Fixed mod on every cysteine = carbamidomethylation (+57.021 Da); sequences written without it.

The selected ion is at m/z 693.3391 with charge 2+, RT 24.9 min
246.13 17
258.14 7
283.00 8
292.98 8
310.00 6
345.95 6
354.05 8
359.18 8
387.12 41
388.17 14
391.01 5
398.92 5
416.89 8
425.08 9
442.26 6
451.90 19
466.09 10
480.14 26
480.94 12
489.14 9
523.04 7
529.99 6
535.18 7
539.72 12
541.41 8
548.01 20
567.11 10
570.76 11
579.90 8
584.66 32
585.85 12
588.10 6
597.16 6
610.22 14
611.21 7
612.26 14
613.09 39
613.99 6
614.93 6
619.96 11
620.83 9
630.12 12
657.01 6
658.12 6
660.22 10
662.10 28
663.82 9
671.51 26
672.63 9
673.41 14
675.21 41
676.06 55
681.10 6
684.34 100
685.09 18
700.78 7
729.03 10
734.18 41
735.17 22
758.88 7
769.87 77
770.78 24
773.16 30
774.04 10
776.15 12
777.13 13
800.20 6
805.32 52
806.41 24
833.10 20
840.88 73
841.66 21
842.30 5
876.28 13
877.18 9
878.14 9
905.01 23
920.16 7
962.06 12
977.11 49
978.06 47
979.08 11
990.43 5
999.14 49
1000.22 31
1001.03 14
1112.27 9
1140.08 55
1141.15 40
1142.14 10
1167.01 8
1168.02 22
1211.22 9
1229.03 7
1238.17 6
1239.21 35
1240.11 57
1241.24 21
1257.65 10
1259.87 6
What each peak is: 246.13: y2 +VK | 610.22: y6 | 773.16: y7 +Y | 999.14: y9 +PE | 614.93: y11++ +TE | 613.09: b5 | 776.15: b6 +Y | 833.10: b7 +G | 920.16: b8 +S | 977.11: b9 +G | 1140.08: b10 +Y | 1239.21: b11 +V | 391.01: y3-H2O | 387.12: y7++ or b3 | 466.09: y4 or b4-H2O | 1211.22: y11-H2O or a11 | 684.34: precursor-H2O++ | 611.21: y6 isotope | 613.99: b5 isotope | 774.04: y7 isotope | 1000.22: y9 isotope | 1141.15: b10 isotope
Possible peptides:
1) RTEPEYGSGYVK [99%]
Mods: none | Formula: C61H92N16O21 | Calculated monoisotopic mass: 1384.6623 Da | Order not fixed by the main ion series: T2-E3, P4-E5

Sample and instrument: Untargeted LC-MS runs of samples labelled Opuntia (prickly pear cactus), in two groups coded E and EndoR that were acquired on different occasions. Digested with trypsin. These are CID spectra. Expect fragment mass errors of up to 0.5 m/z.